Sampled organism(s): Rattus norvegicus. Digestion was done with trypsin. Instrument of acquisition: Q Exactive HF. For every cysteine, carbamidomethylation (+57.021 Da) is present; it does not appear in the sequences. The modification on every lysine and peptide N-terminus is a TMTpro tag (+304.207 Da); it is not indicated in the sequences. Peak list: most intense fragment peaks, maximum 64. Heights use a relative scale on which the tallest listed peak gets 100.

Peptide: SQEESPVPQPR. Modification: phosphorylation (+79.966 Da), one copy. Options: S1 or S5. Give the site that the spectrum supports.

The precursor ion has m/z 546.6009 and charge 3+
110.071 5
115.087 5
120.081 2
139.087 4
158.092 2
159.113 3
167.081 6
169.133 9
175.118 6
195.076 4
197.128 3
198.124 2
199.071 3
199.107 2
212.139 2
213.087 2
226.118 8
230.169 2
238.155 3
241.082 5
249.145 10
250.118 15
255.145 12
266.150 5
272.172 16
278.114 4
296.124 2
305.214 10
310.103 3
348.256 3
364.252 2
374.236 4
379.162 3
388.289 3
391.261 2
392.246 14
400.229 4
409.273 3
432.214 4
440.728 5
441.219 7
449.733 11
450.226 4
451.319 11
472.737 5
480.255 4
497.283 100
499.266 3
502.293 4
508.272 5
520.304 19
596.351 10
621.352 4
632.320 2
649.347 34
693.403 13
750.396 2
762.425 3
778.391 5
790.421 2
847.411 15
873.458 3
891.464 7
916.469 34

The residue carrying it is S5: SQEES(ph)PVPQPR. Ion(s) b1 at 392.246, b2 at 520.304 and b3 at 649.347: match for S5, no match for S1.

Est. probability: 99%
Annotated peaks: y1 (175.118), y2 (272.172), y3 (400.229), y4 (497.283), y4²⁺ (249.145), y5 (596.351), y6 (693.403), b1 (392.246), b2 (520.304), b3 (649.347), b4 (778.391), y1-NH3 (158.092), y2-NH3 (255.145), y4-NH3 (480.255), y7-H3PO4 (762.425), y8-H3PO4 (891.464), b2-H2O (502.293), b3-NH3 (632.320), b5-H3PO4 (847.411), a1 (364.252), a3 (621.352), a4 (750.396), internal PV-CO (169.133), internal PV (197.128), internal PQ-CO (198.124), internal PQ (226.118), intact tag (305.214)